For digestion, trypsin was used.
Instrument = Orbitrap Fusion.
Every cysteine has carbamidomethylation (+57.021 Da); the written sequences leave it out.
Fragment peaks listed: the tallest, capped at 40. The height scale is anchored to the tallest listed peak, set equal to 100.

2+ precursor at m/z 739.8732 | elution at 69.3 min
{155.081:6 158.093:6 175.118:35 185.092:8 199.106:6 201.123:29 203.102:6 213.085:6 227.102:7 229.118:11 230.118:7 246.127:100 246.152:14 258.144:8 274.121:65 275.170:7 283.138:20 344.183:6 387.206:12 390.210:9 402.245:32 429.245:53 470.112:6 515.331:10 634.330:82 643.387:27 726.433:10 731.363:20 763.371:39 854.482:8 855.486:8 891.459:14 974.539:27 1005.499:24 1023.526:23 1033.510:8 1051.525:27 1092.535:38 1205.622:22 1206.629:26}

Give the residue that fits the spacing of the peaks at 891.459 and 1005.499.
A residue mass of 114.043, that of asparagine (N), matches the observed gap of 114.040.

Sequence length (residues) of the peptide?
The peptide has 12 residues.

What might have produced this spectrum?
CLLSNKEPFSQR - near certain, 99%

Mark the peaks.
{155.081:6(unassigned) 158.093:6(y1-NH3) 175.118:35(y1) 185.092:8(unassigned) 199.106:6(int(EP-CO)) 201.123:29(int(LS)) 203.102:6(unassigned) 213.085:6(unassigned) 227.102:7(int(EP)) 229.118:11(unassigned) 230.118:7(unassigned) 246.127:100(a2) 246.152:14(unassigned) 258.144:8(int(KE)) 274.121:65(b2) 275.170:7(unassigned) 283.138:20(unassigned) 344.183:6(unassigned) 387.206:12(b3) 390.210:9(y3) 402.245:32(unassigned) 429.245:53(unassigned) 470.112:6(unassigned) 515.331:10(unassigned) 634.330:82(y5) 643.387:27(unassigned) 726.433:10(unassigned) 731.363:20(precursor-NH3^2+) 763.371:39(y6) 854.482:8(unassigned) 855.486:8(unassigned) 891.459:14(y7) 974.539:27(unassigned) 1005.499:24(y8) 1023.526:23(unassigned) 1033.510:8(unassigned) 1051.525:27(unassigned) 1092.535:38(y9) 1205.622:22(y10) 1206.629:26(y10 M+1)}

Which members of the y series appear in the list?
y1, y3, y5, y6, y7, y8, y9 and y10.

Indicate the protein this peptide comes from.
Uncharacterized protein (SPO1034, Q5LUL9, Ruegeria pomeroyi), residues 20 to 31.

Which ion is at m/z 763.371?
It is y6 at m/z 763.371: the last 6 residues (EPFSQR), charge 1+.